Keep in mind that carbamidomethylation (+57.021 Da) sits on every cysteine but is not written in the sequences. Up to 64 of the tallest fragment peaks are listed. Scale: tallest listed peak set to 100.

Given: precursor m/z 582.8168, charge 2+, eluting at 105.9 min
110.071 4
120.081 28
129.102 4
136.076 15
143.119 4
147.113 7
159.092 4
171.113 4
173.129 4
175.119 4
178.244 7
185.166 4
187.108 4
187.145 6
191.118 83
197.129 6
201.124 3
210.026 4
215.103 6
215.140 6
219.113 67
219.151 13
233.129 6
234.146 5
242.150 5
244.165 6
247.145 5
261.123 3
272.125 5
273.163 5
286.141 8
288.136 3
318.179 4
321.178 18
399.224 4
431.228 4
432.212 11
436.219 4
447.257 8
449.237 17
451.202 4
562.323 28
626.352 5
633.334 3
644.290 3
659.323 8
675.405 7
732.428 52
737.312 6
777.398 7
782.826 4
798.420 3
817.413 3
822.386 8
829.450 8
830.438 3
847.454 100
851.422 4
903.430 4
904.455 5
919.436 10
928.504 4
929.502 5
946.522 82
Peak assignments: 847.454 y8+, 191.118 a2+, 946.522 y9+, 219.113 b2+, 732.428 y7+, 562.323 y5+, 120.081 Imm-F, 321.178 y3+, 449.237 y4+, 219.151 FV-CO internal, 432.212 y4-NH3+, 286.141 DGL internal, 829.450 y8-H2O+, 147.113 y1+, 675.405 y6+, 215.103 VD internal, 929.502 y9-NH3+, 272.125 VDG internal, 234.146 y2+, 242.150 LQ internal, 247.145 FV internal, 431.228 y4-H2O+, 187.108 VD-CO internal, 318.179 b3+, 129.102 y1-H2O+, 143.119 GL-CO internal, 928.504 y9-H2O+, 399.224 DGLL internal, 171.113 GL internal
ID: AFVDGLLQSSK (99%)
Mods: none | Formula: C52H85N13O17 | Monoisotopic mass: 1163.6186 Da | Share of listed intensity explained: 77% | Backbone bonds with an ion: 9 of 10 | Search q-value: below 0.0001 | Source protein: Glutaredoxin-1 (glrx-10, Q9N456) | Protein positions: 4-14 | Neutral mass: 1163.619 Da | Order not fixed by the main ion series: A1-F2

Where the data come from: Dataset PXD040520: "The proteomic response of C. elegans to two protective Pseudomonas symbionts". The biological source of the sample is Caenorhabditis elegans. The peptides come from proteins digested with trypsin. Acquisition: HCD on Orbitrap Fusion Lumos.